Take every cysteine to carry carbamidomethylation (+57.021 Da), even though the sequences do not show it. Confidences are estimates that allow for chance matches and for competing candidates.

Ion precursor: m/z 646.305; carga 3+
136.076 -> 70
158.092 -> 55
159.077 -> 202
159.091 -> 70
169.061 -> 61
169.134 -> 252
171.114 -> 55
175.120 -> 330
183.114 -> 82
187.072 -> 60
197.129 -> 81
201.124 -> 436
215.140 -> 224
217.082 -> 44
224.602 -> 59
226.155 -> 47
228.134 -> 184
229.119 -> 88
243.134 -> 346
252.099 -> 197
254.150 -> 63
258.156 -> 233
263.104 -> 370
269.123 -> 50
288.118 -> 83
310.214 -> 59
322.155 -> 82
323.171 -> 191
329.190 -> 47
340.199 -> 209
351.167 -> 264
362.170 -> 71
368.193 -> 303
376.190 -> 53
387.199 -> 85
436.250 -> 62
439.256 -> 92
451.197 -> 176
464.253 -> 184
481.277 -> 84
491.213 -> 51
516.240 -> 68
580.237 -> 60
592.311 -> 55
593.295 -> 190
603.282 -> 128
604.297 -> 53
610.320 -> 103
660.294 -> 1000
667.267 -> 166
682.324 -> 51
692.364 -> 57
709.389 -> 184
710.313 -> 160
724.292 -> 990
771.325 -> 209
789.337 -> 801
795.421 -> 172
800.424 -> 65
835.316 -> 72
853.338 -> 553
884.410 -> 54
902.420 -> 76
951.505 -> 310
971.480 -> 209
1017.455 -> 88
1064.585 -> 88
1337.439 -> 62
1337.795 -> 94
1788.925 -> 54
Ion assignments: 158.092: y1-17 | 175.120: y1 | 252.099: b3-17 | 254.150: internal-GPV | 258.156: y2-64 | 269.123: b3 | 310.214: internal-PVI | 322.155: y2 | 340.199: a4 | 351.167: b4-17 | 362.170: internal-VFD | 368.193: b4 | 387.199: y3-64 | 439.256: internal-PVIE | 451.197: y3 | 464.253: b5-17 | 481.277: b5 | 491.213: internal-EVFD | 516.240: y4-64 | 580.237: y4 | 592.311: b6-18 | 593.295: b6-17 | 610.320: b6 | 660.294: y6-64 | 667.267: y5 | 692.364: b7-17 | 709.389: b7 | 724.292: y6 | 789.337: y7-64 | 853.338: y7 | 902.420: y8-64 | 971.480: b9 | 1017.455: y9-64
Shortlist: {"NGPVIEVFDIEGSEEM(+15.99)R": "99%"}
PTMs: oxidation on M16
Theoretical neutral mass: 1935.8884 Da
Explained intensity: 60%
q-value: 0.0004

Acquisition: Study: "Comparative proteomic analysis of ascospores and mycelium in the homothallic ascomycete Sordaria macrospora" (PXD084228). Taxon: Sordaria macrospora. Sample details: genotype: wild type; medium: SWG medium. The proteins underwent trypsin digestion. Setup: Q Exactive HF, HCD.